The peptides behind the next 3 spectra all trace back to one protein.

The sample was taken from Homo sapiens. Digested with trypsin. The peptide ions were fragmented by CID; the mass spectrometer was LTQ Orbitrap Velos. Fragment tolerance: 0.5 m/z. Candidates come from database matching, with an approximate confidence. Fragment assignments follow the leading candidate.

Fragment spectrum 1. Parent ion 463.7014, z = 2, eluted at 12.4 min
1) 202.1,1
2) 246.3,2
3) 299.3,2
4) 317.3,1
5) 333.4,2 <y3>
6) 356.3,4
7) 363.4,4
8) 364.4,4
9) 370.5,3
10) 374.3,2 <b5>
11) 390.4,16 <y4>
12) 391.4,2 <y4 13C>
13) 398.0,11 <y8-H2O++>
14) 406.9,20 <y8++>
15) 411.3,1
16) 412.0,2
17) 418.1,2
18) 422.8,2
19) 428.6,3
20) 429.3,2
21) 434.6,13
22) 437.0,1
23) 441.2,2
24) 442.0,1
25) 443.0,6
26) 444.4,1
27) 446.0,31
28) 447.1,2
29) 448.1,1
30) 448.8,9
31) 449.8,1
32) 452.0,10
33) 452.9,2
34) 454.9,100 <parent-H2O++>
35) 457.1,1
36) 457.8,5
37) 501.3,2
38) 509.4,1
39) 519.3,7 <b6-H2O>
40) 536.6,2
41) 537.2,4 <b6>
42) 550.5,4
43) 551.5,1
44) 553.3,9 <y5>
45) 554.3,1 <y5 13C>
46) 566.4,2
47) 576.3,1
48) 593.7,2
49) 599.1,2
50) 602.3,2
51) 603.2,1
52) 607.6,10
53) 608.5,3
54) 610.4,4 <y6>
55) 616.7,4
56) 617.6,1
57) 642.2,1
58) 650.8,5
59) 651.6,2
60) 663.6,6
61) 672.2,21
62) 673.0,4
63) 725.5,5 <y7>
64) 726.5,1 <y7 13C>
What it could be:
1. GGSDGYGSGR(me) (confidence 0.99)

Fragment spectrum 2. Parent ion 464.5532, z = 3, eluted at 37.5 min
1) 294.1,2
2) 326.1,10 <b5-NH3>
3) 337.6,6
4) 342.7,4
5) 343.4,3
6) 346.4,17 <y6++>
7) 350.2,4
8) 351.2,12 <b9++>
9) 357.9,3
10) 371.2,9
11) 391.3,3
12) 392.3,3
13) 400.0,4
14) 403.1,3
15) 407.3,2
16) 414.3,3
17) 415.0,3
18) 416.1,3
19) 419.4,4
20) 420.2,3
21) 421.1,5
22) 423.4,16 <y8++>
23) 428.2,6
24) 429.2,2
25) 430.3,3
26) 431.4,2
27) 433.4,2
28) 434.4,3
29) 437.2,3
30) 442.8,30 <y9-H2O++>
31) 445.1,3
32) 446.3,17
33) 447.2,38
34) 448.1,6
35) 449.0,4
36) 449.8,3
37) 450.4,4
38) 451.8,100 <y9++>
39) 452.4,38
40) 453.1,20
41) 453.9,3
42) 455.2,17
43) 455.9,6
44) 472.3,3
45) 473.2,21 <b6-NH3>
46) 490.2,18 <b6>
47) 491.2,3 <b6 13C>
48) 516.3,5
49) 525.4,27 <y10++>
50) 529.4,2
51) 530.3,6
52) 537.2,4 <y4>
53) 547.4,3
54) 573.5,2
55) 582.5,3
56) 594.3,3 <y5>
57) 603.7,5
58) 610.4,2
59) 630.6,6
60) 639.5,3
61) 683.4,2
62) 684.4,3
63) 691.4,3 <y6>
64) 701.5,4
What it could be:
1. GGGGNFGPGPGSNFR(me) (confidence 0.99)

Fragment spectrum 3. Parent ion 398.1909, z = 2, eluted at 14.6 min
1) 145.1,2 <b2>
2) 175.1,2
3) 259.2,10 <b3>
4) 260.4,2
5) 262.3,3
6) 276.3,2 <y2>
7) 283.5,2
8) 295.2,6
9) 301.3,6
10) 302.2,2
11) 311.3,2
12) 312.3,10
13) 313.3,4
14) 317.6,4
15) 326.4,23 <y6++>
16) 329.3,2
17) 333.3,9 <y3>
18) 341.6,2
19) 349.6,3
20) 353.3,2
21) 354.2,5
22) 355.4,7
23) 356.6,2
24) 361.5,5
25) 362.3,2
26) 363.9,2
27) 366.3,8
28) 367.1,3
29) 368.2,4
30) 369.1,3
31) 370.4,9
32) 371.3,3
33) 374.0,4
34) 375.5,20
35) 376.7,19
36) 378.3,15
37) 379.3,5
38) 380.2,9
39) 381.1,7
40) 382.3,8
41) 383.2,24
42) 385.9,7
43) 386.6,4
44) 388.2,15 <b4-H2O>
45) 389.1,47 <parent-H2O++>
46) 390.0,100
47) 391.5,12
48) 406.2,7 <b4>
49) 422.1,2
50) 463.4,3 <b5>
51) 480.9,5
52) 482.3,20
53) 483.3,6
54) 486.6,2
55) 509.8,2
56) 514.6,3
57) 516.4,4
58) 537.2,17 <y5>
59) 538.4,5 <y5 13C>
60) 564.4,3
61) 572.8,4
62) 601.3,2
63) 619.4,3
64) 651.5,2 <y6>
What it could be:
1. SGNFGGSR(me) (confidence 0.98)

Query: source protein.
Heterogeneous nuclear ribonucleoproteins A2/B1 (HNRNPA2B1, P22626).

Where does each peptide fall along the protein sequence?
GGGGNFGPGPGSNFR (214-228), GGSDGYGSGR (229-238), SGNFGGSR (318-325).

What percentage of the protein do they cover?
9% of the sequence (33 out of 353 residues).